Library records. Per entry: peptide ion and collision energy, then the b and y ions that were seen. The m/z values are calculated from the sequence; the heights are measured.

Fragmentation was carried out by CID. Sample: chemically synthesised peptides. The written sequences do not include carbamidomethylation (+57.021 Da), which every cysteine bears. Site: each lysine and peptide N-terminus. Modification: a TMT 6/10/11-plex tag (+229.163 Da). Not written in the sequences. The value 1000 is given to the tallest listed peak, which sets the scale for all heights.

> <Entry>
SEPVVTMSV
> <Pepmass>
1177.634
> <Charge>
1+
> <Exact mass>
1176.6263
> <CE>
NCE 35
m/z	I	ion
741.434	1000	b5
973.523	810	b7
642.366	690	b4
842.482	690	b6
1060.555	630	b8
446.245	470	b2
543.298	140	b3
732.396	120	y7
861.439	20	y8
END